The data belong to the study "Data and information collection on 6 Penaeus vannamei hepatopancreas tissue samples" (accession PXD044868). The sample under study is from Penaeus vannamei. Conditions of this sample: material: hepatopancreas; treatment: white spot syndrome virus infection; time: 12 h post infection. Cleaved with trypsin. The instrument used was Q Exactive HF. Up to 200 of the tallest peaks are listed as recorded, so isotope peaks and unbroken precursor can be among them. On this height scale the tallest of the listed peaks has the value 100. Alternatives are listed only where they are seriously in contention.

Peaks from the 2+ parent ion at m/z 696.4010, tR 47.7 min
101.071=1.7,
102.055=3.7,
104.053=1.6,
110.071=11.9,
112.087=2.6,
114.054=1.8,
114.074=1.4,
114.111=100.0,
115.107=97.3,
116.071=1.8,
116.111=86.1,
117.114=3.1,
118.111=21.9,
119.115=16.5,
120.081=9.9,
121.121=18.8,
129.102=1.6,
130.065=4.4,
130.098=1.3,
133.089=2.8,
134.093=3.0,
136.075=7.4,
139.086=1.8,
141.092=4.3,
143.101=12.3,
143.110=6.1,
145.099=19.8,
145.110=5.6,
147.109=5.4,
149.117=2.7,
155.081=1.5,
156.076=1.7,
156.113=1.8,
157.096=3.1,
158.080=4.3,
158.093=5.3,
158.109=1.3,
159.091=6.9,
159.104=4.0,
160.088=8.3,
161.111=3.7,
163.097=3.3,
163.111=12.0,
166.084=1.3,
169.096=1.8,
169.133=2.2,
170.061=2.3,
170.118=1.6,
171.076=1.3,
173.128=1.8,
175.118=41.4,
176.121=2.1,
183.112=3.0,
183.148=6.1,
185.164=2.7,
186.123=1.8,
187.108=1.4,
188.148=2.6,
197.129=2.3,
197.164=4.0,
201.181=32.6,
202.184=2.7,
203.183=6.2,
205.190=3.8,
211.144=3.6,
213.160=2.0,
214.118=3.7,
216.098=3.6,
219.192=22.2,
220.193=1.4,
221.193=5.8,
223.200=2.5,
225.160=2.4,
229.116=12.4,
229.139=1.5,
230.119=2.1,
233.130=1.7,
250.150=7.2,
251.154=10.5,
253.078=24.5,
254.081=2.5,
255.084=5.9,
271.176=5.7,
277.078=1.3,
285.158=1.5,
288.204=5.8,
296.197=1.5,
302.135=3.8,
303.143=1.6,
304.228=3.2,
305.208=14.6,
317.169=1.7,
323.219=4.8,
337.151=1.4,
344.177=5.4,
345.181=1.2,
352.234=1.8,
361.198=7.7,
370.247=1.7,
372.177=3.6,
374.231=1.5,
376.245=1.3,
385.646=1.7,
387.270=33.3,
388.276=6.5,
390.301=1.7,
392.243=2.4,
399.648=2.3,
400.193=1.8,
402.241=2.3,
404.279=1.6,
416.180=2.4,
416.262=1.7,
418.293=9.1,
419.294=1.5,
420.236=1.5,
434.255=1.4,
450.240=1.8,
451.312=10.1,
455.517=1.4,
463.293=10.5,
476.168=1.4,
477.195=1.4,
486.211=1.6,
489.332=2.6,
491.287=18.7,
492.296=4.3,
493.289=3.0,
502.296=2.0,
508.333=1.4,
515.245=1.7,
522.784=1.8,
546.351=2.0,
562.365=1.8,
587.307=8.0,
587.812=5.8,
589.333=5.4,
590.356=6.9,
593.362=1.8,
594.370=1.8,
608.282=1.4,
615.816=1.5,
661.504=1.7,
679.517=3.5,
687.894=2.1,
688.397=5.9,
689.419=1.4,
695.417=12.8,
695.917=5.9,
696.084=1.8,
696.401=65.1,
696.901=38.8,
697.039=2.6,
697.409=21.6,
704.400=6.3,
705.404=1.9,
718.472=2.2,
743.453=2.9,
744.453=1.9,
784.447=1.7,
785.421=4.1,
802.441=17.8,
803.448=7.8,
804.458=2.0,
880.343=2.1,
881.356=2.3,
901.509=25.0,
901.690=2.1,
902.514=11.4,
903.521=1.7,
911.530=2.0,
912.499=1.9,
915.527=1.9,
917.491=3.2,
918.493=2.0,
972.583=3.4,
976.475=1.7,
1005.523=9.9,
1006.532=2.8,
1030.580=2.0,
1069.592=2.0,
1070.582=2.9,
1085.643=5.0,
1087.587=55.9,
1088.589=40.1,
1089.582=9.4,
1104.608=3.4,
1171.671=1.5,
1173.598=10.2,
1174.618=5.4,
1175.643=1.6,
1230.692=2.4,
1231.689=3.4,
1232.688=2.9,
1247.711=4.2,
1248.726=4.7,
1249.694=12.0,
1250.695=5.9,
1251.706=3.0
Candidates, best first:
#1 [+304.2054]-WVNVSDVIR (0.99)
Modified residues: an iTRAQ 8-plex tag on the N-terminus; Elemental formula: C56[13C]7H102N17[15N]O17; Calculated mass: 1390.7876 Da; Precursor mass error: -0.1 ppm; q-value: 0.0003; From protein: Uncharacterized protein (C7M84_022836, A0A3R7Q232); Protein positions: 58-66; Species: Penaeus vannamei; Observed mass: 1390.787 Da
Ions assigned:
mz,ion
112.09,R-NH3 immonium
114.11,reporter
115.11,reporter
116.11,reporter
117.11,reporter
118.11,reporter
119.12,reporter
121.12,reporter
158.09,y1-NH3
159.09,W immonium
175.12,y1
176.12,y1 isotope
271.18,y2-NH3
288.20,y2
302.14,int(VSD)
370.25,y3-NH3
387.27,y3
388.28,y3 isotope
416.18,int(NVSD)
463.29,a1
491.29,b1
502.30,y4
562.37,a2
589.33,y5
590.36,b2
687.89,prec-NH3 2+
688.40,y6
696.40,prec 2+
696.90,prec 2+ isotope
704.40,b3
705.40,b3 isotope
785.42,y7-NH3
802.44,y7
803.45,y7 isotope
804.46,y7 2nd isotope
901.51,y8
902.51,y8 isotope
903.52,y8 2nd isotope
1005.52,b6
1006.53,b6 isotope
1087.59,b7-NH3
1088.59,b7-NH3 isotope
1104.61,b7